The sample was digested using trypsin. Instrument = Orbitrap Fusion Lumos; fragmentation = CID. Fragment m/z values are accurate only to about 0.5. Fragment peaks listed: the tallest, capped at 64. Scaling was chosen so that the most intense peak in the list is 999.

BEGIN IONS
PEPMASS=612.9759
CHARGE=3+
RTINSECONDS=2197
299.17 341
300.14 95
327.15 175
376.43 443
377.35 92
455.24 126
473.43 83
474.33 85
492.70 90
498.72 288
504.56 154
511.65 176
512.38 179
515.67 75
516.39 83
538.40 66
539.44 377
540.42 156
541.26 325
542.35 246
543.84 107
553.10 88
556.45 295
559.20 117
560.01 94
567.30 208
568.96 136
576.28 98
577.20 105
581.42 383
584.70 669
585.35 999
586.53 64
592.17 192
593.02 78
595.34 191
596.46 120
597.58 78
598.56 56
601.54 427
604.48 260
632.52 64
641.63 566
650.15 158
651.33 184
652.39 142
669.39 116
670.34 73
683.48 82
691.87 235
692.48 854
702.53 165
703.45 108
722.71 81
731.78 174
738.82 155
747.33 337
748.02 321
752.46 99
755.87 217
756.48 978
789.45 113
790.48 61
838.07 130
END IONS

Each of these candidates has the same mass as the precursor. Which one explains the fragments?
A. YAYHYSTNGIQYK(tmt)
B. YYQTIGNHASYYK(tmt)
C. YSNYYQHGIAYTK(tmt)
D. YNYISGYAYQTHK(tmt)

Candidate B.

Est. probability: 99%
Fragment ions: 299.17 a(2), 327.15 b(2), 376.43 y(1), 377.35 y(1)+i, 455.24 b(3), 538.40 b(4)-H2O, 539.44 y(2), 540.42 y(2)+i, 556.45 b(4) or y(7)^2, 584.70 y(8)^2, 632.52 y(9)-H2O^2, 641.63 y(9)^2, 650.15 b(11)^2, 669.39 b(5), 702.53 y(3), 731.78 b(12)^2, 789.45 y(4), 790.48 y(4)+i